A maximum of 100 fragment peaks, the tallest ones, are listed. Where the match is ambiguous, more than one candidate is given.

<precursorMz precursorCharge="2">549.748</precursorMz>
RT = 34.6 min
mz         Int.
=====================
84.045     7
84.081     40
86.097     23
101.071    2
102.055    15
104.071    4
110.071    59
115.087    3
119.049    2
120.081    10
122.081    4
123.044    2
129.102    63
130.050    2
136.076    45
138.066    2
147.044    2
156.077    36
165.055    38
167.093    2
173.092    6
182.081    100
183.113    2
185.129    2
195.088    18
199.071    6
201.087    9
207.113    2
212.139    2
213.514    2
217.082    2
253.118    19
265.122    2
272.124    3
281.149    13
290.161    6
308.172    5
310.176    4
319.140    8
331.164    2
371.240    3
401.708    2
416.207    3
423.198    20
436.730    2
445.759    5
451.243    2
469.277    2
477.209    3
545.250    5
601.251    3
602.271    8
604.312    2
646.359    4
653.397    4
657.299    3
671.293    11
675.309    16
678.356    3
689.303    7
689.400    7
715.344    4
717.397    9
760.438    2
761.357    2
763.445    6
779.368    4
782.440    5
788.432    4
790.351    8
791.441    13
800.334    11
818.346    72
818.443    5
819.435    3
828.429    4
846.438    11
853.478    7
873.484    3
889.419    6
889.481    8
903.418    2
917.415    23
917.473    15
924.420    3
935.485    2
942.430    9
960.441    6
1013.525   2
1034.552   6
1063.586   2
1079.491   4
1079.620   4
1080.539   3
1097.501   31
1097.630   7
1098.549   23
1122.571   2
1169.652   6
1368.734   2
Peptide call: RMQEGSEVY [99%]
Modified residues: none
Calculated monoisotopic mass: 1097.4812 Da
Share of listed intensity explained: 33%
Backbone bonds with an ion: 6 of 8
Protein's organism: Homo sapiens
Precursor neutral mass: 1097.481 Da
Order not fixed by the main ion series: R1-Q3
Peak labels:
* 84.05 = immonium E-18
* 101.07 = immonium Q
* 102.06 = immonium E
* 136.08 = immonium Y
* 182.08 = y1
* 281.15 = y2
* 416.21 = b3
* 545.25 = b4
* 602.27 = b5
* 671.29 = b6-18
* 689.30 = b6
* 790.35 = a7
* 800.33 = b7-18
* 818.35 = b7
* 889.42 = a8
* 917.42 = b8

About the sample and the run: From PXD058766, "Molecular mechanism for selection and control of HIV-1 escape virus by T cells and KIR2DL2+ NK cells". Species listed for the study: Homo sapiens and Human immunodeficiency virus 1. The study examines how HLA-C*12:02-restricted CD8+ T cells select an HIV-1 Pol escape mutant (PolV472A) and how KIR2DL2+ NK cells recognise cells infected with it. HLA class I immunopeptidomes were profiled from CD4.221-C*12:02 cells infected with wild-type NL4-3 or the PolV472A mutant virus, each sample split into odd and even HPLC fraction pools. Sample details: strain: CD4.221-C*12:02; material: B lymphoblastoid cells; treatment: HIV-1 NL4-3 PolV472A infection; genotype: virus Pol V472A mutant; time: 3 days post infection; extract: HLA class I peptides (W6/32 immunoprecipitation); fraction: odd fraction pool. The samples were not digested with a protease. Source instrument: Q Exactive HF.